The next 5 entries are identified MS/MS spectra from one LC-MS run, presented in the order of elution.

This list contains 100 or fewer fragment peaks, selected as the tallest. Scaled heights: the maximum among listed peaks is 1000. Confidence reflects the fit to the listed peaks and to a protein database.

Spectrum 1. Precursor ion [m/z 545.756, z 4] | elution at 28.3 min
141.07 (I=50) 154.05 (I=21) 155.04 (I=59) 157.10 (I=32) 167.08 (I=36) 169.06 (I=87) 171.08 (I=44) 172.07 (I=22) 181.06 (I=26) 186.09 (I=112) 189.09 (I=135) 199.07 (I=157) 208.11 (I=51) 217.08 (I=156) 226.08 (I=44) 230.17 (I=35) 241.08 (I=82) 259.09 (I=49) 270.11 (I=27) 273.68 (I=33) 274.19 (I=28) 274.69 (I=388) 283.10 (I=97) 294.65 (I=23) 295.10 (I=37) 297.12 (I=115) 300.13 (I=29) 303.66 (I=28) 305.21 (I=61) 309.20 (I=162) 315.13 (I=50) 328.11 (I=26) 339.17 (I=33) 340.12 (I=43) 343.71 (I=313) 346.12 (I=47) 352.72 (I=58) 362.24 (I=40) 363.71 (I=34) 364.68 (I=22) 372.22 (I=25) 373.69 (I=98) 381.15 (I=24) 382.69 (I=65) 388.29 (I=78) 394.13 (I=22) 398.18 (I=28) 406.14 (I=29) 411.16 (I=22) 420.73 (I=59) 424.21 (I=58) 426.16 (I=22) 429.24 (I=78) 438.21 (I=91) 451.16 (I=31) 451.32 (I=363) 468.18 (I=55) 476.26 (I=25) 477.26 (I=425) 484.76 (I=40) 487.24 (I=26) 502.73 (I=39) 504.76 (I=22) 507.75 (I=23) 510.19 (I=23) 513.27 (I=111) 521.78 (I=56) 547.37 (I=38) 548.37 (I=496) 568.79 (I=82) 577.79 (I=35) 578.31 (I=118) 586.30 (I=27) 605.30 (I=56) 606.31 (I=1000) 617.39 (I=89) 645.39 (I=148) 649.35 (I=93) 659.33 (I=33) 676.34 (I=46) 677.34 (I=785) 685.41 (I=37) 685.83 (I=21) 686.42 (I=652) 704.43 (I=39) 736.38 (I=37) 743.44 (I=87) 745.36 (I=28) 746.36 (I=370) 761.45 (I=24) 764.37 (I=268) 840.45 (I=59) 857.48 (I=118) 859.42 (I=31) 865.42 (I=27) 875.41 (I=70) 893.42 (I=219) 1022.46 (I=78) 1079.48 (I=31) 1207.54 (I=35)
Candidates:
1) (+304.21)-GDEASEEGQNGSS(+79.97)PK(+304.21) (almost certain, 99%)
PTMs: a TMTpro tag on the N-terminus, phosphorylation on S13 and a TMTpro tag on K15 | Elemental formula: C73[13C]14H141N20[15N]4O38P | Protein's organism: Homo sapiens | Order not fixed by the main ion series: G11-S13
What each peak is: y1 +K(+304.21) at 451.32 | y2 +P at 548.37 | y2^2 at 274.69 | y5 +GSS(+79.97) at 859.42 | y6^2 +N at 487.24 | b1 +(+304.21)-G at 362.24 | b2 +D at 477.26 | b3 +E at 606.31 | b4 +A at 677.34 | b5 +S at 764.37 | b6 +E at 893.42 | b7 +E at 1022.46 | b8 +G at 1079.48 | b9 +Q at 1207.54 | y3-H3PO4 at 617.39 | y3-H3PO4^2 at 309.20 | y4-H3PO4 at 704.43 | y4-H3PO4^2 at 352.72 | y5-H3PO4 at 761.45 | b4-H2O at 659.33 | b5-H2O at 746.36 | b6-H2O at 875.41 | a3 at 578.31 | a4 at 649.35 | a5 at 736.38 | a6 at 865.42 | internal NG at 172.07 | internal GQ at 186.09 | internal SE-CO at 189.09 | internal SE-H2O at 199.07 | internal SE at 217.08 | internal EE-H2O at 241.08 | internal EE at 259.09 | internal EGQ-H2O at 297.12 | internal GQN at 300.13 | internal EGQ at 315.13 | internal SEE-H2O at 328.11 | internal SEE at 346.12 | tag ion at 305.21

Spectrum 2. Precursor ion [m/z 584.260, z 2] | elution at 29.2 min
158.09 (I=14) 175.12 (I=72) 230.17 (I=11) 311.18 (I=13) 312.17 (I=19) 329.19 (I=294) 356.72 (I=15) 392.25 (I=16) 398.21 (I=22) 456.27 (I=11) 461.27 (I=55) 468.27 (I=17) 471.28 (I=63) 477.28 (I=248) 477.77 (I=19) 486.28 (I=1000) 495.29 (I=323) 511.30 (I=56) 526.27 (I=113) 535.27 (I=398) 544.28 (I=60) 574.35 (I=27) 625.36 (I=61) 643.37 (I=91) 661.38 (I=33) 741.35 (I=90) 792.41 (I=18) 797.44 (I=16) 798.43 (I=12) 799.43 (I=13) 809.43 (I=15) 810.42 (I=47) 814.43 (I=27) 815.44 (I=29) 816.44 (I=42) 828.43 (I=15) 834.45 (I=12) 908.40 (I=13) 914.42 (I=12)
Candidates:
1) (+304.21)-SS(+79.97)LS(+79.97)PGR (highly likely, 95%)
PTMs: a TMTpro tag on the N-terminus, phosphorylation on S2 and phosphorylation on S4 | Elemental formula: C36[13C]7H77N11[15N]2O20P2 | Order not fixed by the main ion series: S2-S4, P5-G6
What each peak is: y1 +R at 175.12 | y3 +PG at 329.19 | b1 +(+304.21)-S at 392.25 | y1-NH3 at 158.09 | y3-H2O at 311.18 | y3-NH3 at 312.17 | y4-H3PO4 at 398.21 | y5-H3PO4 at 511.30 | b2-H3PO4 at 461.27 | b3-H3PO4 at 574.35 | b4-H3PO4 at 741.35 | parent-H3PO4^2 at 535.27

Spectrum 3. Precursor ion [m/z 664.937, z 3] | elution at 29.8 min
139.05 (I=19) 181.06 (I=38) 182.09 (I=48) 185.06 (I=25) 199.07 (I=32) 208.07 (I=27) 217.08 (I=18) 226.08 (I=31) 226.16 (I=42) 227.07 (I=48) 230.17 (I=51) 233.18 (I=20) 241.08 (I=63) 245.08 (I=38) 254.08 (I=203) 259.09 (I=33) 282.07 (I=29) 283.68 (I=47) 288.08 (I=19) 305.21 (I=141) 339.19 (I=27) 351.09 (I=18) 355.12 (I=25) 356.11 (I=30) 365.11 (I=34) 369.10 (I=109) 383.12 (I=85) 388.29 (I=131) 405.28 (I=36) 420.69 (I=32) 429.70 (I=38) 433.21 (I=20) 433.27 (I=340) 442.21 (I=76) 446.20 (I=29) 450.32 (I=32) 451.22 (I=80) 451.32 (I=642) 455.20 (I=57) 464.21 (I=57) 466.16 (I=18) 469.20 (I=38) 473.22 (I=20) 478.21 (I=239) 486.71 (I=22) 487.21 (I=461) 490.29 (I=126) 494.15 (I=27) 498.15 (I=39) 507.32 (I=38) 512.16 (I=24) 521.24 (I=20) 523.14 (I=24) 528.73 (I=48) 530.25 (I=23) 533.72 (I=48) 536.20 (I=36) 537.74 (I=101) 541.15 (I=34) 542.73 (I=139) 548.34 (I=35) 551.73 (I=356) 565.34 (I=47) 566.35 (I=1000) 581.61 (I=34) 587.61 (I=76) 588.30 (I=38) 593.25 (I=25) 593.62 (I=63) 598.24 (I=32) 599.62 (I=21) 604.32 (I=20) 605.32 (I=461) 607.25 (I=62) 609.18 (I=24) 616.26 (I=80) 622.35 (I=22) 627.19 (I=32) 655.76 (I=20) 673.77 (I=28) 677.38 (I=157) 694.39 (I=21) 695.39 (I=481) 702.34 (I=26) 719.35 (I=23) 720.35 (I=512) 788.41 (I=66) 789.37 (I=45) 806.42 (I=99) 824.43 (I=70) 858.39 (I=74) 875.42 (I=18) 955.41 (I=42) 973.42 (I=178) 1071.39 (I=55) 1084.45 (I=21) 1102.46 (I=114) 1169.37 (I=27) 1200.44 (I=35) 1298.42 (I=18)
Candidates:
1) (+304.21)-QGDDS(+79.97)S(+79.97)DEEDK(+304.21) (almost certain, 99%)
PTMs: a TMTpro tag on the N-terminus, phosphorylation on S5, phosphorylation on S6 and a TMTpro tag on K11 | Elemental formula: C61[13C]14H121N15[15N]4O39P2 | Protein's organism: Homo sapiens | Order not fixed by the main ion series: S5-D7
What each peak is: y1 +K(+304.21) at 451.32 | y1^2 at 226.16 | y2 +D at 566.35 | y2^2 at 283.68 | y3 +E at 695.39 | y4 +E at 824.43 | b1 +(+304.21)-Q at 433.27 | b2 +G at 490.29 | b3 +D at 605.32 | b4 +D at 720.35 | b7 +S(+79.97)S(+79.97)D at 1169.37 | b8 +E at 1298.42 | y2-H2O at 548.34 | y3-H2O at 677.38 | y3-H2O^2 at 339.19 | y4-H2O at 806.42 | b3-NH3 at 588.30 | b4-H2O at 702.34 | b5-H3PO4 at 789.37 | b7-H3PO4 at 1071.39 | b8-H3PO4 at 1200.44 | a1 at 405.28 | internal DE-CO at 217.08 | internal DE-H2O at 227.07 | internal EE-H2O at 241.08 | internal DE at 245.08 | internal EE at 259.09 | internal GDD at 288.08 | tag ion at 305.21

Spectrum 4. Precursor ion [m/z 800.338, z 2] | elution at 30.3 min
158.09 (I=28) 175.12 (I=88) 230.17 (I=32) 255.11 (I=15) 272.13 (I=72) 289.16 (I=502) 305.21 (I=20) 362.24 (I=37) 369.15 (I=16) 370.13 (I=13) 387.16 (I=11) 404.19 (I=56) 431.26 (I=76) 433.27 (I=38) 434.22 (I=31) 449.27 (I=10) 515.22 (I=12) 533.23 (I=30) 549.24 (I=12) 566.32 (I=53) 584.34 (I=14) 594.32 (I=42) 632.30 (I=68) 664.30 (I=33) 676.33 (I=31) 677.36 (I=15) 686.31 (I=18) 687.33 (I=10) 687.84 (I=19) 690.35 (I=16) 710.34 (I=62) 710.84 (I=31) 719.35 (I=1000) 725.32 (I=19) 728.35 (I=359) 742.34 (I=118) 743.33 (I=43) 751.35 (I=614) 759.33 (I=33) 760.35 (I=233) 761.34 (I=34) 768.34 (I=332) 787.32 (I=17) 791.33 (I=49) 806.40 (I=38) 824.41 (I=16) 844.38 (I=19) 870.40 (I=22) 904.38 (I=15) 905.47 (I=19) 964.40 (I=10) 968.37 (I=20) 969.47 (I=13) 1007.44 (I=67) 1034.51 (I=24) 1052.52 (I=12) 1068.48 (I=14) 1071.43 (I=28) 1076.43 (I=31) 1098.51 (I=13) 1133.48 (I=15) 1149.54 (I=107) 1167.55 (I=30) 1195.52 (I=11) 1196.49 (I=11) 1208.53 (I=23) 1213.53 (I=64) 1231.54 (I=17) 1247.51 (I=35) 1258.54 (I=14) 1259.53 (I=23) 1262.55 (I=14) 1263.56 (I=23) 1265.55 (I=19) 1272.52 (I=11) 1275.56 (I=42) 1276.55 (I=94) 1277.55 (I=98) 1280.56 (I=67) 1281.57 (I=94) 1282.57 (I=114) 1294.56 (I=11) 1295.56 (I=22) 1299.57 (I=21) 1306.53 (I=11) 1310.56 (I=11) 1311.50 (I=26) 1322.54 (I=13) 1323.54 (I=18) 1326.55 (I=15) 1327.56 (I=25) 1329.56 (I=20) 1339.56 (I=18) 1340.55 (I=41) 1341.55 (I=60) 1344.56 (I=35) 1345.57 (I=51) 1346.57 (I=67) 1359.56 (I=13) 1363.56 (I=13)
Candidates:
1) (+304.21)-GS(+79.97)YM(+15.99)EVEDNR (almost certain, 99%)
PTMs: a TMTpro tag on the N-terminus, phosphorylation on S2 and oxidation on M4 | Elemental formula: C56[13C]7H100N15[15N]2O27PS | Protein's organism: Homo sapiens | Order not fixed by the main ion series: Y3-M4
What each peak is: y1 +R at 175.12 | y2 +N at 289.16 | y3 +D at 404.19 | y4 +E at 533.23 | y5 +V at 632.30 | y6 +E at 761.34 | y8 +YM(+15.99) at 1071.43 | b1 +(+304.21)-G at 362.24 | b5 at 968.37 | b7 +VE at 1196.49 | b8 +D at 1311.50 | y1-NH3 at 158.09 | y2-NH3 at 272.13 | y3-NH3 at 387.16 | y4-H2O at 515.22 | y6-H2O at 743.33 | y7-CH4SO at 844.38 | y8-CH4SO at 1007.44 | b2-H3PO4 at 431.26 | b3-H3PO4 at 594.32 | b5-H3PO4 at 870.40 | b5-CH4SO at 904.38 | b6-H3PO4 at 969.47 | b7-H3PO4 at 1098.51 | b8-H3PO4 at 1213.53 | b8-CH4SO at 1247.51 | a3 at 664.30 | parent-H3PO4^2 at 751.35 | parent-CH4SO^2 at 768.34 | parent-H2O^2 at 791.33 | tag ion at 305.21

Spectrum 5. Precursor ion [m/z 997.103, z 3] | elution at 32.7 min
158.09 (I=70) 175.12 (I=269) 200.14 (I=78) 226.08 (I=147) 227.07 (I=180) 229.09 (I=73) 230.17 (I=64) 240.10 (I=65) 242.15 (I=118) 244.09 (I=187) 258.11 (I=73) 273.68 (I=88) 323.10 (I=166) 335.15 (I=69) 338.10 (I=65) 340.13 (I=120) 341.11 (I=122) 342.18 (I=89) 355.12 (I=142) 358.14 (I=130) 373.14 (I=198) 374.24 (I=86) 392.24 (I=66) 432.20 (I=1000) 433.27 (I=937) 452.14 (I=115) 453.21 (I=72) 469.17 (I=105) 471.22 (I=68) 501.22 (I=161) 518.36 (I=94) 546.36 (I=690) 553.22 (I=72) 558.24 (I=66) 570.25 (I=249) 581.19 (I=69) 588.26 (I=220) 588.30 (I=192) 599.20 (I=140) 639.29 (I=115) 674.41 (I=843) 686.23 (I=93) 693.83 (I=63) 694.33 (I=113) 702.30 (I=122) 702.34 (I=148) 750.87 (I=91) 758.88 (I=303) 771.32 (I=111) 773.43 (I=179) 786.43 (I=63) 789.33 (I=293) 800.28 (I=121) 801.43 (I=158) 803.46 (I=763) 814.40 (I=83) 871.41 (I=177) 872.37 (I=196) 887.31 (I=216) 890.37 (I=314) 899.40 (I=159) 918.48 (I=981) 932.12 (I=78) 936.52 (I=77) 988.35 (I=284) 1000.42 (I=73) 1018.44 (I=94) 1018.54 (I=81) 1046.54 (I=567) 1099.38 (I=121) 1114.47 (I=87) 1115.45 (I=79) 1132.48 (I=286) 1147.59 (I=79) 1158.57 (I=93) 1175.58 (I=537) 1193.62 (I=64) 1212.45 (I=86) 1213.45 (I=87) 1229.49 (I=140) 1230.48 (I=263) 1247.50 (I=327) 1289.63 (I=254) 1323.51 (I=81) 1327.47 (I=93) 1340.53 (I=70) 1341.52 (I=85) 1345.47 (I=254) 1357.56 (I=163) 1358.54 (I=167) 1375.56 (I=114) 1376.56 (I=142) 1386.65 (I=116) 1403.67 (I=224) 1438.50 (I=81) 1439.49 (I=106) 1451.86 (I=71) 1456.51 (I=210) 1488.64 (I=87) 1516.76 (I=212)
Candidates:
1) (+304.21)-QLQEDQENNLQDNQTSNSS(+79.97)PC(+57.02)R (almost certain, 99%)
PTMs: a TMTpro tag on the N-terminus, phosphorylation on S19 and carbamidomethylation on C21 | Elemental formula: C108[13C]7H187N36[15N]2O51PS | Protein's organism: Homo sapiens | Order not fixed by the main ion series: Q11-Q14
What each peak is: y1 +R at 175.12 | y2 +C(+57.02) at 335.15 | y3 +P at 432.20 | y4 +S(+79.97) at 599.20 | y5 +S at 686.23 | y6 +N at 800.28 | y7 +S at 887.31 | y8 +T at 988.35 | b1 +(+304.21)-Q at 433.27 | b2 +L at 546.36 | b3 +Q at 674.41 | b4 +E at 803.46 | b5 +D at 918.48 | b6 +Q at 1046.54 | b7 +E at 1175.58 | b8 +N at 1289.63 | b9 +N at 1403.67 | b10 +L at 1516.76 | y1-NH3 at 158.09 | y4-H3PO4 at 501.22 | y4-H2O at 581.19 | y5-H3PO4 at 588.26 | y6-H3PO4 at 702.30 | y7-H3PO4 at 789.33 | y8-H3PO4 at 890.37 | y9-H3PO4 at 1018.44 | y9-NH3 at 1099.38 | y10-H3PO4 at 1132.48 | y10-H2O at 1212.45 | y11-H3PO4 at 1247.50 | y11-H2O at 1327.47 | y12-H3PO4 at 1375.56 | y12-NH3 at 1456.51 | y13-H3PO4 at 1488.64 | b4-NH3 at 786.43 | b9-NH3 at 1386.65 | a2 at 518.36 | a6 at 1018.54 | a7 at 1147.59 | internal NN at 229.09 | internal QE-H2O at 240.10 | internal LQ at 242.15 | internal DQ at 244.09 | internal QE at 258.11 | internal ENN-H2O at 340.13 | internal NNL at 342.18 | internal QED-H2O at 355.12 | internal ENN at 358.14 | internal QED at 373.14 | internal ENNL at 471.22 | y10-H2O iso1 at 1213.45 | y12-H3PO4 iso1 at 1376.56

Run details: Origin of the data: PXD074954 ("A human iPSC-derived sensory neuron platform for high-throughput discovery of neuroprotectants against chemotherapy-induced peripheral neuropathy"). Source species: Homo sapiens. The study builds a human iPSC-derived sensory neuron model of paclitaxel-induced axon degeneration and screens kinase inhibitors for neuroprotection, identifying STE20 kinases (MAP4K4, MINK1, TNIK) as targets. This dataset holds the 24 high-pH reversed-phase fractions of one TMTpro 18plex phosphoproteome multiplex, in which the compared conditions are mixed within each run. Sample details: run type: fraction series; extract: Fe-NTA phosphopeptide enrichment; fraction: 17. The protease used was trypsin. Data were collected with HCD fragmentation on Orbitrap Ascend.